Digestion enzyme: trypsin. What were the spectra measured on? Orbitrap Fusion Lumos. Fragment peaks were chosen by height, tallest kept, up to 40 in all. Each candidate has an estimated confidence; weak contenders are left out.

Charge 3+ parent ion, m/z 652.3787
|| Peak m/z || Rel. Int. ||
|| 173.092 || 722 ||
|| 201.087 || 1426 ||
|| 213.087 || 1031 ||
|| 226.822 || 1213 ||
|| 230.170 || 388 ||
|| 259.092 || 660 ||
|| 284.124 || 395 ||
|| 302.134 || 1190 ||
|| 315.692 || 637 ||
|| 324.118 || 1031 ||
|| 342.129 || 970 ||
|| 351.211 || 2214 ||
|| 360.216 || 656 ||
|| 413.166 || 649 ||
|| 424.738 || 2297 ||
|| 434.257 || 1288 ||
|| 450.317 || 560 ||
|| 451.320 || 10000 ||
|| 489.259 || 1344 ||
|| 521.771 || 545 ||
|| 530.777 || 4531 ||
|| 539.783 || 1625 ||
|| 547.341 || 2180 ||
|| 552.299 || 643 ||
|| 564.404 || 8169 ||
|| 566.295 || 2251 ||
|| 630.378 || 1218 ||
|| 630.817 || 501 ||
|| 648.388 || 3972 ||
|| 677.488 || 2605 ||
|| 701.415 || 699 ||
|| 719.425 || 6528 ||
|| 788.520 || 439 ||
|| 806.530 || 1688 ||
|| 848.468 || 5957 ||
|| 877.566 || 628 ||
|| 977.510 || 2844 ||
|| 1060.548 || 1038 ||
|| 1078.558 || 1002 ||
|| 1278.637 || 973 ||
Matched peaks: y1 +K(tmtpro) = 451.320; y2 +L = 564.404; y3 +L = 677.488; y4 +E = 806.530; y5 +A = 877.566; b1 +(tmtpro)-E = 434.257; b2 +I = 547.341; b3 +T = 648.388; b4 +A = 719.425; b5 +E = 848.468; b6 +E = 977.510; b7 +T = 1078.558; b9 +AE = 1278.637; y4-H2O = 788.520; b3-H2O = 630.378; b4-H2O = 701.415; b7-H2O = 1060.548; internal TA = 173.092; internal AE = 201.087; internal EE = 259.092; internal TAE-H2O = 284.124; internal TAE = 302.134
Possible identities:
  (tmtpro)-EITAEETAELLK(tmtpro), probability 99%
Molecular formula: C74[13C]14H149N15[15N]4O29
Backbone bonds with an ion: 11 of 11
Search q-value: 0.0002
Neutral mass: 1954.114 Da
Order not fixed by the main ion series: none